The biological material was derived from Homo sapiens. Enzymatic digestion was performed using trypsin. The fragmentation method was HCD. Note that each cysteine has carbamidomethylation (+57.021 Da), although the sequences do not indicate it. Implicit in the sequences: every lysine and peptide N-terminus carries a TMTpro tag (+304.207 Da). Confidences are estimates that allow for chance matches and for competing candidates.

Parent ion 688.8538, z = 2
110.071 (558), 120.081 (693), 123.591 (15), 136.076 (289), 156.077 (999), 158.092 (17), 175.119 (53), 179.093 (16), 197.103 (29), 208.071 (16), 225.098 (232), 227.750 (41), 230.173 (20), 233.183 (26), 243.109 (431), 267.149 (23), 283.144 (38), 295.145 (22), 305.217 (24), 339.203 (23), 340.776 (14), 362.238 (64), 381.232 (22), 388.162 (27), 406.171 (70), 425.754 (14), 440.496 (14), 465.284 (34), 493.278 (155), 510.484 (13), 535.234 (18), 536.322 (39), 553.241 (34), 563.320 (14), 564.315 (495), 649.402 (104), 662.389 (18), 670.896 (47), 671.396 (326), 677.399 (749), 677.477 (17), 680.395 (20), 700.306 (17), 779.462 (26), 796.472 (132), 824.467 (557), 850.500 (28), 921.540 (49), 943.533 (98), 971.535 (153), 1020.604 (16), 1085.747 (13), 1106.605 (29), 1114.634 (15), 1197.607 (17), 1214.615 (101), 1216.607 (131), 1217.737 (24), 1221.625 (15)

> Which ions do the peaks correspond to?
y1 (156.077); y2 (243.109); y3 (406.171); y4 (553.241); y5 (700.306); b1 (362.238); b2 (493.278); b3 (564.315); b4 (677.399); b5 (824.467); b6 (971.535); b8 (1221.625); y2-H2O (225.098); y3-H2O (388.162); y4-H2O (535.234); a2 (465.284); a3 (536.322); a4 (649.402); a5 (796.472); FF-CO internal (267.149); FF internal (295.145); imm H (110.071); imm F (120.081); imm Y (136.076); intact tag (305.217)

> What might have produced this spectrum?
{"GMALFFYSH": "99%"}

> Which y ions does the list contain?
y1, y2, y3, y4 and y5.